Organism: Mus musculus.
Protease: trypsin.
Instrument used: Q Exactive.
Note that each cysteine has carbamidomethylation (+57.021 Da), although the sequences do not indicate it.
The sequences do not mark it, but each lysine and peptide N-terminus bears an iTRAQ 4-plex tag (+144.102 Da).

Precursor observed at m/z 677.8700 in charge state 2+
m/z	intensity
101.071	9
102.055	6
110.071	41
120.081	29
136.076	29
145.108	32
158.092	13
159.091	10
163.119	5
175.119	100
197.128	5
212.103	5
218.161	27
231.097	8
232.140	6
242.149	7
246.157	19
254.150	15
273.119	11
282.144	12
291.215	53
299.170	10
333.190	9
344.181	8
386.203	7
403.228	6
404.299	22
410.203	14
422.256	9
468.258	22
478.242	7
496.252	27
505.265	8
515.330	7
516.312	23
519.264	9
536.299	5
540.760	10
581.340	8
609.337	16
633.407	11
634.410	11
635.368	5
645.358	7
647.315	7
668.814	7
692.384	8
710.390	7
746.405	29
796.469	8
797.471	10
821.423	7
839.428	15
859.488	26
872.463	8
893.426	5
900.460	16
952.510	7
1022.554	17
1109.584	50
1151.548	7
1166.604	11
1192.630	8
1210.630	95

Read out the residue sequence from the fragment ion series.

The 2+ precursor at m/z 677.8700 corresponds to a neutral mass of 1353.725 Da.

y series, C-terminal residue first, counted from water plus a proton (19.018):
y1 175.119: +156.101 = R
y3 403.228: +228.109 = maybe D + L/I, or E + V, or M + P; order not shown
y4 516.312: +113.084 = L/I
y5 645.358: +129.046 = E
y6 746.405: +101.047 = T
y7 859.488: +113.083 = L/I
y8 1022.554: +163.066 = Y
y9 1109.584: +87.030 = S
The gap from the last y ion to the whole peptide (MH+) is 245.15, which corresponds to T with the terminal +144.10

Here is the b series, read from the N-terminus and starting from a proton (1.007):
b1 246.157: +245.150 = T with the terminal +144.10
b2 333.190: +87.033 = S
b3 496.252: +163.062 = Y
b4 609.337: +113.085 = L/I
b5 710.390: +101.053 = T
b6 839.428: +129.038 = E
b7 952.510: +113.082 = L/I
Final b -> MH+ less water: 384.21 = residues left unassigned

Sequence with mass gaps: TSYLTEL{228.109}R. Each L may be isoleucine.

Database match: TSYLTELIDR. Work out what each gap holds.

- ID: calculated 228.111, observed 228.109
Calculated mass 1353.726 Da; observed 1353.725 Da.

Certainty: 99%
Identified fragments: immonium E (102.055), immonium Y (136.076), intact tag (145.108), y(1)-NH3 (158.092), y(1) (175.119), a(1) (218.161), int. TE (231.097), b(1) (246.157), y(2)-NH3 (273.119), b(2) (333.190), int. LTE (344.181), y(3)-NH3 (386.203), y(3) (403.228), a(3) (468.258), b(3)-H2O (478.242), b(3) (496.252), y(4) (516.312), a(4) (581.340), b(4) (609.337), y(5) (645.358), b(5) (710.390), y(6) (746.405), b(6)-H2O (821.423), b(6) (839.428), y(7) (859.488), b(7) (952.510), y(8) (1022.554), y(9) (1109.584)